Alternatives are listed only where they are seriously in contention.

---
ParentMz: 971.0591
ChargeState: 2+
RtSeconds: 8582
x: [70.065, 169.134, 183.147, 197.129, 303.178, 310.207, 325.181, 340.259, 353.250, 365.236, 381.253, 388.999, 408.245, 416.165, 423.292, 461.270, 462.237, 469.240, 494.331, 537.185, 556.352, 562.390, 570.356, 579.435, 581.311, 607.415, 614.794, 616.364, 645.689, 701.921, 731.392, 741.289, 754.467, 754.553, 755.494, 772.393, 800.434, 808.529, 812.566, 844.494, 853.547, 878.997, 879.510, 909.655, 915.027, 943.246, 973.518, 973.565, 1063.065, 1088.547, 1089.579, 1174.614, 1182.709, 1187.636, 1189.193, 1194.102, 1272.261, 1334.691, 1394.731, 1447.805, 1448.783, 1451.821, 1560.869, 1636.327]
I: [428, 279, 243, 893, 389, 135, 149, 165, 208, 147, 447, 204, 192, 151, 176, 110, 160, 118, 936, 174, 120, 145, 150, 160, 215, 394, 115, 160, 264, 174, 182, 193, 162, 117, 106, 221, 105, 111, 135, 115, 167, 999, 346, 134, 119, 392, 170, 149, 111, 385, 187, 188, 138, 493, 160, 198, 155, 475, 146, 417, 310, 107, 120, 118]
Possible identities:
* LAPVIIFVDEIDSLLGAR - confident
Modified residues: none
Calculated mass: 1940.0983 Da
Error: +2.8 ppm
Precursor neutral mass: 1940.104 Da
Residues whose order the peaks leave open: L1-A2, P3-V4, D12-L15, G16-R18
What each peak is: 878.997 = y16^2, 494.331 = b5, 197.129 = internal PV, 1187.636 = y11, 1334.691 = y12, 381.253 = b4, 70.065 = Imm-P, 1447.805 = y13, 607.415 = b6, 303.178 = y3, 1088.547 = y10, 169.134 = internal PV-28, 731.392 = y7, 973.518 = y9, 853.547 = b8, 1394.731 = b13-18, 1560.869 = y14, 844.494 = y8

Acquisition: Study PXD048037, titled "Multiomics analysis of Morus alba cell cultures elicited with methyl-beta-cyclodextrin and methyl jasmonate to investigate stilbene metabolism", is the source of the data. The specimen is from Morus alba. Conditions of this sample: material: suspension culture cells; extract: total protein, phenol extraction, tryptic digest; time: 24 h. The digest was prepared with trypsin. How were the spectra acquired? On 6550 iFunnel Q-TOF LC/MS, using CID.